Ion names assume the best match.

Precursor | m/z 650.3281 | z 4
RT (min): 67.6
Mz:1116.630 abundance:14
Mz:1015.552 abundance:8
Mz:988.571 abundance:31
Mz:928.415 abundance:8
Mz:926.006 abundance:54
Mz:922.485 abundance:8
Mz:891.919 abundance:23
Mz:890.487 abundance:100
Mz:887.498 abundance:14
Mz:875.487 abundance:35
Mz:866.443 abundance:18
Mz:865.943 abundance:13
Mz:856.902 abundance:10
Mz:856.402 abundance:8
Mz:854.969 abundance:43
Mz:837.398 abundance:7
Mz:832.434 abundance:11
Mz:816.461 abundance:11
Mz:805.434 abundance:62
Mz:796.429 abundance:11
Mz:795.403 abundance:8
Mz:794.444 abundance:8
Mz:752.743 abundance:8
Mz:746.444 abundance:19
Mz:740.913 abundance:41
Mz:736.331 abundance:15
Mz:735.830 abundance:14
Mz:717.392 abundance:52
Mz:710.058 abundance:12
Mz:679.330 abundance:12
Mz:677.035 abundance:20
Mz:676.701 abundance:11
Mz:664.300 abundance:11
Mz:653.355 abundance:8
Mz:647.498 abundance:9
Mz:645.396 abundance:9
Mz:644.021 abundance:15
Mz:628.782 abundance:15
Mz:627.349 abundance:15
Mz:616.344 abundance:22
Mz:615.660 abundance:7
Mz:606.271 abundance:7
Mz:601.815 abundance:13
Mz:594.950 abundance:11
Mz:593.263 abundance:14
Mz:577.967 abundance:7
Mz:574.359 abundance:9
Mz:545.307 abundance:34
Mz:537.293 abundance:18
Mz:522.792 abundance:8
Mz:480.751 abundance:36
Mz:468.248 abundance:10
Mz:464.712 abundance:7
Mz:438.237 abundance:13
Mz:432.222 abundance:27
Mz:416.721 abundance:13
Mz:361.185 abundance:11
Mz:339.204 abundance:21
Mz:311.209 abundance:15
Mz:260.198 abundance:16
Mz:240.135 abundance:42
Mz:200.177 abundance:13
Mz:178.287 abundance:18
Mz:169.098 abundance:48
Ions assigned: y3+ = 361.185; y4+ = 432.222; y5+ = 545.307; y6+ = 616.344; y7+ = 717.392; y8+ = 816.461; y9+ = 887.498; y10+ = 1015.552; b7+ = 928.415; b7++ = 464.712; b9++ = 593.263; b10++ = 628.782; b11++ = 664.300; b12++ = 735.830; b14++ = 856.402; b15++ = 891.919; y12-H2O++ = 627.349; b12++ isotope = 736.331; b14++ isotope = 856.902
Top candidate: ERQEQQEQEAAE(+14.02)LQAVTAIAEGR
Probability: 0.90
Could also be: none close
Modified residues: methylation on E12; Molecular formula: C106H176N34O42; Theoretical neutral mass: 2597.2681 Da; Mass error: +5.8 ppm; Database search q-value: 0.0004; Taxon: Escherichia coli; Precursor neutral mass: 2597.283 Da

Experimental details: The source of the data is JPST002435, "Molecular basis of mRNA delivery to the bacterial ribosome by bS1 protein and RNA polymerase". The biological material was derived from Escherichia coli. Sample conditions: fraction: peptide SEC fraction 7. Protease: trypsin. The measurements used Orbitrap Fusion Lumos as the mass spectrometer and HCD for fragmentation.